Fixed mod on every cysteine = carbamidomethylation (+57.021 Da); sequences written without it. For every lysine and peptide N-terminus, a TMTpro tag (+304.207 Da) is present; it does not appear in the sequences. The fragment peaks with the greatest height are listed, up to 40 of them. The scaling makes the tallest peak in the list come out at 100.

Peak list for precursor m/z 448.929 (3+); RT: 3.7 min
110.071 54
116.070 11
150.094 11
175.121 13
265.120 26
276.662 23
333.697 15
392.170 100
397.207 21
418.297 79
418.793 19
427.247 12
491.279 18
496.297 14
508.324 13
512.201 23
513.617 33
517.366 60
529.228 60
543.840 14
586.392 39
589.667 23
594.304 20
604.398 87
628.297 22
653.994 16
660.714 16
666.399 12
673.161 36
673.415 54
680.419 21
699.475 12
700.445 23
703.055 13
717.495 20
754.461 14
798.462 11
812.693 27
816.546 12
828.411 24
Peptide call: LVSIVHGCR
ID confidence: firm, 99%
Next best: none
Modified residues: only the fixed ones
Chemical formula: C52[13C]7H102N16[15N]2O15S
Calculated mass: 1343.7668 Da
Share of listed intensity explained: 55%
Bonds covered: 7 of 8
Peak identities:
175.121	y(1)+
392.170	y(3)+
529.228	y(4)+
265.120	y(4)++
628.297	y(5)+
828.411	y(7)+
418.297	b(1)+
517.366	b(2)+
604.398	b(3)+
816.546	b(5)+
512.201	y(4)-NH3+
586.392	b(3)-H2O+
699.475	b(4)-H2O+
110.071	H immonium

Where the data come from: Source organism: Homo sapiens. Conditions of this sample: run type: fraction series; material: spinal cord tissue; extract: high-pH reversed-phase peptide fraction; fraction: 23. The protease here was trypsin. Instrument: Orbitrap Astral (fragmentation by HCD).